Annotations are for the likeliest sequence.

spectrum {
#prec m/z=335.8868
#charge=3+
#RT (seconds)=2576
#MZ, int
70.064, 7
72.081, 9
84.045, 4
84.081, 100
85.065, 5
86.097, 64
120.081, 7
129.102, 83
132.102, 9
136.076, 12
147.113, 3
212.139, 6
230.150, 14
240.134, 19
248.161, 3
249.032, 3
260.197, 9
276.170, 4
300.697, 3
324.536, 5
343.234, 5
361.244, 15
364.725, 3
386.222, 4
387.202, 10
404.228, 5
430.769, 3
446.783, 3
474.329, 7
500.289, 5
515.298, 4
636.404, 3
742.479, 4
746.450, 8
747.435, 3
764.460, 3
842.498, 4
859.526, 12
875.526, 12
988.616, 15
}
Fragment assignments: immonium K-17 (84.081), immonium L/I (86.097), b2-17 (240.134), y3 (361.244), b3-17 (387.202), y1 (132.102), y2 (260.197), b6 (746.450), y4 (474.329), b2-18^2 (120.081), b3 (404.228), y3-18 (343.234), b4-17 (515.298), immonium Q-17 (84.045), b3-18 (386.222), y7-17^2 (430.769), b6-18^2 (364.725)
Assignment: KQFKITKL (confidence 99%)
Precursor mass error: +0.3 ppm | Share of listed intensity explained: 55% | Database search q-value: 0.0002 | Protein match: Fibronectin type-III domain-containing protein 3A (FNDC3A, Q9Y2H6) | Residues: 426-433 | Neutral mass: 1004.639 Da | Order not shown by the fragments: K1-F3

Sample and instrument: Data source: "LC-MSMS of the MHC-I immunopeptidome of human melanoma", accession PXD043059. Species of origin: Homo sapiens. The sample: extract: MHC class I immunoprecipitated peptides. Digestion enzyme: none used. Instrument: orbitrap.